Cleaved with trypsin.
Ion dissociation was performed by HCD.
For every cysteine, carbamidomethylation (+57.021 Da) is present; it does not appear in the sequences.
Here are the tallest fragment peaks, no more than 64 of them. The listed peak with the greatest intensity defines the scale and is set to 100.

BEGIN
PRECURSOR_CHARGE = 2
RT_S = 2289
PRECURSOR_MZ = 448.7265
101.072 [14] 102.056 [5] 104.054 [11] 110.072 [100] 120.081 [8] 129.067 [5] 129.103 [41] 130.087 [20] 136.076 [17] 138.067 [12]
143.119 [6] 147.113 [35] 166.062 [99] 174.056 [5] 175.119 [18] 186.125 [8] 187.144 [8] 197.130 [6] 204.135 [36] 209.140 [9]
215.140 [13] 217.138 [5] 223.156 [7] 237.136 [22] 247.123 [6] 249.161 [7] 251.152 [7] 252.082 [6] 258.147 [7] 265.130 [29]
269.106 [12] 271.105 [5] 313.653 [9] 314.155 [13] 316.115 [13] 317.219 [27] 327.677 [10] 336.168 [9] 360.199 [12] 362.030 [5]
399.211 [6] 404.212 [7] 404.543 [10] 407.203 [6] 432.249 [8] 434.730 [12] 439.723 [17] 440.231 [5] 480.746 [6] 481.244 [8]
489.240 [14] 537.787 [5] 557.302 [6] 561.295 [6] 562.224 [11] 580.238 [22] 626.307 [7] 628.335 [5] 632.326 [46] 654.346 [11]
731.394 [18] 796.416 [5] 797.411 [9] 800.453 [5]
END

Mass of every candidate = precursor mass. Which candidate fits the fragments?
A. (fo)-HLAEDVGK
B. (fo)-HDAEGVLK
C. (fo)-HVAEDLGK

Choice C, (fo)-HVAEDLGK. b and y ions that find a matching peak: 4 for A, 3 for B and 11 for C.

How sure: good
Explained peaks: imm E (102.056), imm H (110.072), y(1)-H2O (129.103), y(1)-NH3 (130.087), a(1) (138.067), y(1) (147.113), b(1) (166.062), y(2)-H2O (186.125), y(2) (204.135), a(2) (237.136), b(2)-H2O (247.123), b(2) (265.130), internal AED (316.115), y(3) (317.219), b(3) (336.168), y(4) (432.249), parent-H2O^2+ (439.723), y(5) (561.295), b(5)-H2O (562.224), b(5) (580.238), y(6) (632.326), y(7) (731.394)